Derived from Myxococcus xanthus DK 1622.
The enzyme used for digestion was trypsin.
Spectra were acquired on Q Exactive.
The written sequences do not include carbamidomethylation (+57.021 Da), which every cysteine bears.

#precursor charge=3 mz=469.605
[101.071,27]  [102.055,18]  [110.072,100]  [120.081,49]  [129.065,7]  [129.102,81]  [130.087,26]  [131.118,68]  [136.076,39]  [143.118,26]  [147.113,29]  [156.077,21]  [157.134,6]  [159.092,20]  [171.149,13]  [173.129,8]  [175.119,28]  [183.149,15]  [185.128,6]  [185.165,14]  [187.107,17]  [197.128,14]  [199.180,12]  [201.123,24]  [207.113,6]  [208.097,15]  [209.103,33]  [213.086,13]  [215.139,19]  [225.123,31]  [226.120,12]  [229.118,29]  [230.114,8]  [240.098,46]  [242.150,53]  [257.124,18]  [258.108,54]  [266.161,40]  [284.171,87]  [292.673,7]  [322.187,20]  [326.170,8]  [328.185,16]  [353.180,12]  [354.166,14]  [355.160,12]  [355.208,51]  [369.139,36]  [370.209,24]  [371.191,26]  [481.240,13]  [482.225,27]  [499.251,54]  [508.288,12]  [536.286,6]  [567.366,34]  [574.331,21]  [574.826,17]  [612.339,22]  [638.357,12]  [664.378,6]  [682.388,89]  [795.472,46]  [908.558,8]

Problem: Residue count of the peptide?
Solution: The peptide has 12 residues.

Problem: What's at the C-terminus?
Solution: Lysine, written K.

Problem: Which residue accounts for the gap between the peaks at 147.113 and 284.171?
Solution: The gap is 137.058, which matches histidine (H), residue mass 137.059.

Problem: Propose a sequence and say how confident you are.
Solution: LQQEILDVLAHK
How sure: near certain

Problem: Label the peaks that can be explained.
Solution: y1 = 147.113; y2 = 284.171; y3 = 355.208; y5 = 567.366; y6 = 682.388; y7 = 795.472; y8 = 908.558; b2 = 242.150; b3 = 370.209; b4 = 499.251; b5 = 612.339; y1-H2O = 129.102; y1-NH3 = 130.087; y2-H2O = 266.161; y6-H2O = 664.378; y10-H2O^2+ = 574.331; y11-H2O^2+ = 638.357; b2-NH3 = 225.123; b3-NH3 = 353.180; b4-H2O = 481.240; b4-NH3 = 482.225; int LA-CO = 157.134; int LA = 185.128; int LD-CO = 201.123; int AH = 209.103; int LD = 229.118; int QE-CO = 230.114; int QE-H2O = 240.098; int QQ = 257.124; int QE = 258.108; int LAH = 322.187; int LDV = 328.185; int QEI = 371.191; imm. Q = 101.071; imm. E = 102.055; imm. H = 110.072

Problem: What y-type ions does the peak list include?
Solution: y1, y2, y3, y5, y6, y7 and y8.

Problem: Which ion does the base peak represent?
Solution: The signal at m/z 110.072 corresponds to imm. H, namely the immonium ion of histidine.